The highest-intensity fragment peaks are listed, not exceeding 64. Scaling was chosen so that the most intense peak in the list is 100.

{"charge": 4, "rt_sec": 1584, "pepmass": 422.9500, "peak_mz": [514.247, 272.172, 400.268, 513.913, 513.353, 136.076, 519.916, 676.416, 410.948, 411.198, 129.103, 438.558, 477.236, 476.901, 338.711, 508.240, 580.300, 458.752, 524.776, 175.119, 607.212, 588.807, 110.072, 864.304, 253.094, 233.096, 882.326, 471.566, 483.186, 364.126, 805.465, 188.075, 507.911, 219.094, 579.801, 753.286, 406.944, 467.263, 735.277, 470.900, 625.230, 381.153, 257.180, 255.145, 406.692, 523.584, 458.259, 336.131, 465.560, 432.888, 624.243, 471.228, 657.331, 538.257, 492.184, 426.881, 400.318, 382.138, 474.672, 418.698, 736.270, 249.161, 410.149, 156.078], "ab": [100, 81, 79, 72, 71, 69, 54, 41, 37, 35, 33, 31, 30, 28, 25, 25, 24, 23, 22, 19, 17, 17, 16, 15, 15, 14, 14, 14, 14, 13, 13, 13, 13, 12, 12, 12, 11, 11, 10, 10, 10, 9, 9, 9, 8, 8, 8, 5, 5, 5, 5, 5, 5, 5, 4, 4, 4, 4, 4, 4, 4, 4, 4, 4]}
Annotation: 110.07 -> imm(H) | 136.08 -> imm(Y) | 175.12 -> y1 | 233.10 -> a2 | 253.09 -> internal DH | 255.15 -> y2-NH3 | 257.18 -> y4^2 | 272.17 -> y2 | 338.71 -> y5^2 | 364.13 -> internal EDH-H2O | 381.15 -> internal DHQ | 382.14 -> internal EDH | 400.27 -> y3 | 438.56 -> y10^3 | 458.26 -> y7-H2O^2 | 458.75 -> y7-NH3^2 | 467.26 -> y7^2 | 476.90 -> y11^3 | 477.24 -> y11^3 M+1 | 513.35 -> y4 | 519.92 -> y12^3 | 524.78 -> y8^2 | 579.80 -> y9-H2O^2 | 588.81 -> y9^2 | 657.33 -> y10^2 | 676.42 -> y5 | 805.47 -> y6
Interpretation: MEDHQDQEYIKPR
Certainty: very strong, 99%
Modifications: none
Elemental formula: C71H109N21O25S
Calculated monoisotopic mass: 1687.7624 Da
Precursor error: +5.0 ppm
Matched intensity: 56%
Species: Homo sapiens
Observed mass: 1687.771 Da

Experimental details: This sample is of Homo sapiens origin. Note that fragmentation was by HCD.